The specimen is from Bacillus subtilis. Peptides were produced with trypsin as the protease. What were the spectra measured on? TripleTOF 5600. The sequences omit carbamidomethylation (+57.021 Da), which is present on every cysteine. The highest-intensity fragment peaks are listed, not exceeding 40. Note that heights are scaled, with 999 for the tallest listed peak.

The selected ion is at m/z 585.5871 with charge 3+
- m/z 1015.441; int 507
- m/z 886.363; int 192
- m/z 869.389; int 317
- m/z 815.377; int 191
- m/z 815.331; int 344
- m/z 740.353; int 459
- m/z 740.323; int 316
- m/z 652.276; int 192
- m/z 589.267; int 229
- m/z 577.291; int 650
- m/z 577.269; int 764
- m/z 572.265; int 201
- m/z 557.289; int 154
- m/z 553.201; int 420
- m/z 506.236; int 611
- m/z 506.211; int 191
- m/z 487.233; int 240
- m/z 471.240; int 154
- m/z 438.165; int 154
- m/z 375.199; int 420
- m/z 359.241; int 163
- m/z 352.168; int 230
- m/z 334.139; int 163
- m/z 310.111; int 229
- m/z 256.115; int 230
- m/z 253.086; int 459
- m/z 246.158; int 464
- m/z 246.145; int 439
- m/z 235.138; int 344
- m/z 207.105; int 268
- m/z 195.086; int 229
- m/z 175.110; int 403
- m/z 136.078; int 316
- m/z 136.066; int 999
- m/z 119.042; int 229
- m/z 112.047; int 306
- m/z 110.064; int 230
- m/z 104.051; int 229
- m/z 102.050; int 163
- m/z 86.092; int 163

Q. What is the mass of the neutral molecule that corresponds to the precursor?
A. The expression (m/z − 1.00728) × 3 evaluates to 1753.739 Da.

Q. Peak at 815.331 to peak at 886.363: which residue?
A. The residue matching the gap of 71.032 is alanine (A), residue mass 71.037.

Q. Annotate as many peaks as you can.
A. 104.05 (imm(M)) | 136.08 (imm(Y)) | 246.16 (y(2)) | 375.20 (y(3)) | 506.24 (y(4)) | 577.27 (y(5)) | 740.35 (y(6)) | 815.33 (b(7)) | 869.39 (y(7)) | 886.36 (b(8))

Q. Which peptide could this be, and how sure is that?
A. YVDHGQDAEYAMEAR
Probability correct: 0.99
Not ruled out: n/a